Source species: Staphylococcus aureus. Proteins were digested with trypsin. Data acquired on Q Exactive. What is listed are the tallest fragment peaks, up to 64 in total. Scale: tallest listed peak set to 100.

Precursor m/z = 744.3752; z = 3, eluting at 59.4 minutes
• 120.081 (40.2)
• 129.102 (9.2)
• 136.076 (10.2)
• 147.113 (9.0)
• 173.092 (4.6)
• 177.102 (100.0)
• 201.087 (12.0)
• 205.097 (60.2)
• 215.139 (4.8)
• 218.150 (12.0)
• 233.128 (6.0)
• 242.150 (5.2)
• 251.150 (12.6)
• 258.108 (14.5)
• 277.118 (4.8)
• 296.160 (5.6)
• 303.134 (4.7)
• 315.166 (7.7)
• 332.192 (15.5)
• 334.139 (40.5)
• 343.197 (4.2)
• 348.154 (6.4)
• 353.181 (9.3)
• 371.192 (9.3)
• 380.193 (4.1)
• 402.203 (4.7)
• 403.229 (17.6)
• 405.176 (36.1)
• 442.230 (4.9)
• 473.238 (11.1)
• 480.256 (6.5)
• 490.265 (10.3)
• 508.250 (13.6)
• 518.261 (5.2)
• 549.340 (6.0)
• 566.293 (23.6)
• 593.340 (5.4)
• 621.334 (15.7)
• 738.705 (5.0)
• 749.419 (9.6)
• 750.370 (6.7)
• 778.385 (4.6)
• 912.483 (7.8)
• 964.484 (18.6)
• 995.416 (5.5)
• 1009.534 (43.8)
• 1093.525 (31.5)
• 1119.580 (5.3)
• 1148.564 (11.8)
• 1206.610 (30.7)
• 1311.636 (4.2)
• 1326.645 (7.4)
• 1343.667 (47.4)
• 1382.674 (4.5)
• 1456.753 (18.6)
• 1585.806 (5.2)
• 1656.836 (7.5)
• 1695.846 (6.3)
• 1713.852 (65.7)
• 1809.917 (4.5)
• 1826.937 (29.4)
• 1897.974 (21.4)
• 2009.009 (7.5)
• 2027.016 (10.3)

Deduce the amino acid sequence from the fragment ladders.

In neutral form, the 3+ precursor at m/z 744.3752 has a mass of 2230.104 Da.

With water plus a proton (19.018) as the starting point, the y ladder from the C-terminus reads:
y1 147.113: +128.095 = K
y2 218.150: +71.037 = A
y3 332.192: +114.042 = N
y4 403.229: +71.037 = A
y5 566.293: +163.064 = Y
y ion 964.484: +398.191 = residues not identified by this step
y ion 1093.525: +129.041 = E
y ion 1206.610: +113.085 = L/I
y ion 1343.667: +137.057 = H
y ion 1456.753: +113.086 = L/I
y ion 1585.806: +129.053 = E
y ion 1656.836: +71.030 = A
y ion 1713.852: +57.016 = G
y ion 1826.937: +113.085 = L/I
y ion 1897.974: +71.037 = A
y ion 2027.016: +129.042 = E
From the last y ion to the intact peptide (MH+): 204.10 = possibly F + G

From a start of one proton (1.007), the b ions read from the N-terminal end:
b2 205.097: +204.090 = possibly F + G
b3 334.139: +129.042 = E
b4 405.176: +71.037 = A
b5 518.261: +113.085 = L/I

Sequence with mass gaps: [204.090]EALGAELHLE[398.191]YANAK. Each L may be isoleucine.

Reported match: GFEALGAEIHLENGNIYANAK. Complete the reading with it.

Gap 204.090 -> GF (204.090)
Gap 398.191 -> NGNI (398.191)
Total: 2230.102 Da calculated, 2230.104 Da from the precursor.

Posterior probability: 99%
Explained peaks: 147.113 y1, 218.150 y2, 332.192 y3, 403.229 y4, 566.293 y5, 964.484 y9, 1093.525 y10, 1206.610 y11, 1343.667 y12, 1456.753 y13, 1585.806 y14, 1656.836 y15, 1713.852 y16, 1826.937 y17, 1897.974 y18, 2027.016 y19, 205.097 b2, 334.139 b3, 405.176 b4, 518.261 b5, 129.102 y1-18, 315.166 y3-17, 1326.645 y12-17, 1695.846 y16-18, 1809.917 y17-17, 2009.009 y19-18, 177.102 a2, 490.265 a5, 738.705 precursor-17^3, 173.092 int(EA-28), 201.087 int(EA), 242.150 int(ALG), 251.150 int(IH), 258.108 int(GAE), 277.118 int(FE), 348.154 int(FEA), 371.192 int(EALG), 380.193 int(EIH), 120.081 imm(F), 136.076 imm(Y)
Likely co-fragmented peptide: LTDMGYQEGVQPYAEGVFVK (3+), giving 215.139 b2, 549.340 y5, 749.419 y7, 912.483 y8, 995.416 b9, 1009.534 y9